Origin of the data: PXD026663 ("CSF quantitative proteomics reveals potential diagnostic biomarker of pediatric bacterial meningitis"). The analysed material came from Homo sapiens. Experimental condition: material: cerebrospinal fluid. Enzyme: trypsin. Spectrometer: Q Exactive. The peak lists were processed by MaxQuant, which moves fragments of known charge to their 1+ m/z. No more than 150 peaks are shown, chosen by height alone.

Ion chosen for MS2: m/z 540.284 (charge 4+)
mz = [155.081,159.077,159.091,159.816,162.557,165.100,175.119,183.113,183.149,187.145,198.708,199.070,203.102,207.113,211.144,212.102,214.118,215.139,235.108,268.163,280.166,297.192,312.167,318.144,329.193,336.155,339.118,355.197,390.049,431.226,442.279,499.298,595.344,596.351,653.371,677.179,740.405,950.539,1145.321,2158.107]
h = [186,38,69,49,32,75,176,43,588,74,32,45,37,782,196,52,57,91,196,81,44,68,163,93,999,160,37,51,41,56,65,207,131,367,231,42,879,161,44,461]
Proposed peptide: SFTLASSETGVGAPISGPGIPGR 90%
Elemental formula: C94H152N26O32
Calculated monoisotopic mass: 2157.1066 Da
Explained intensity: 90%
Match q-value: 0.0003
From protein: Chitinase-3-like protein 1 (CHI3L1, P36222)
Position in protein: 264-286
Neutral mass: 2157.107 Da
Residues whose order the peaks leave open: S1-F2, L4-A13, P14-I15, P21-G22
Fragment annotation: y3 = 329.193 | y8 = 740.405 | a2 = 207.113 | internal-PI-CO = 183.149 | prec = 2158.107 | y6 = 596.351 | y7 = 653.371 | y5 = 499.298 | internal-PI = 211.144 | b2 = 235.108 | internal-GP = 155.081 | y1 = 175.119 | y3-NH3 = 312.167 | y10 = 950.539 | b3 = 336.155 | b3-H2O = 318.144 | internal-TL = 215.139 | internal-PGI = 268.163 | y3++ = 165.100 | internal-TL-CO = 187.145 | y4 = 442.279 | internal-GVG = 214.118 | b4-H2O = 431.226 | internal-GPG = 212.102 | internal-PISG = 355.197 | internal-AS = 159.077